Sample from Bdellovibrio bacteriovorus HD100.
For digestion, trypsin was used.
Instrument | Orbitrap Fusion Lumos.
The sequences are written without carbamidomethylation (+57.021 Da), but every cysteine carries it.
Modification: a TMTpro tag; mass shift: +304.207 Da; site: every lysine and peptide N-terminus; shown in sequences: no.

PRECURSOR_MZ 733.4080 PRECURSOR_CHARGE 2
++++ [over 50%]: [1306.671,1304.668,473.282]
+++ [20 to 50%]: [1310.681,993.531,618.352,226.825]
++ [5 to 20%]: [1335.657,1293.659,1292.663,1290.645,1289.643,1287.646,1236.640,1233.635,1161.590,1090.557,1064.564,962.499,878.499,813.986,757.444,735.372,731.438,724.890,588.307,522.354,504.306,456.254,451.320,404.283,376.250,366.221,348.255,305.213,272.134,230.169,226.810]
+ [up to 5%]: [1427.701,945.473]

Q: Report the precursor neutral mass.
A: That works out to 1464.801 Da: (m/z − 1.00728) × 2.

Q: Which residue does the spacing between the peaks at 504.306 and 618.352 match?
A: Here the gap is 114.046, a match for asparagine (N) with its residue mass of 114.043.

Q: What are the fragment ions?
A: y4 = 473.282; y5 +D = 588.307; y6 +F = 735.372; y8 +NI = 962.499; y9 +Q = 1090.557; b1 +A = 376.250; b2 +Q = 504.306; b3 +N = 618.352; b4 +I = 731.438; b5 +F = 878.499; b6 +D = 993.531; b7 +A = 1064.564; y2-NH3 = 272.134; y4-NH3 = 456.254; y8-NH3 = 945.473; a1 = 348.255; precursor-NH3++ = 724.890; cleaved tag = 305.213

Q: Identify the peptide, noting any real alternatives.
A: AQNIFDALNR
P(correct): 99%

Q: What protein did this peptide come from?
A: Uncharacterized protein (Bd3850, Q6MGS2), residues 497 to 506.

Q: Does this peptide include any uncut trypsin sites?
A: No.

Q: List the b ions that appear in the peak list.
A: b1, b2, b3, b4, b5, b6 and b7.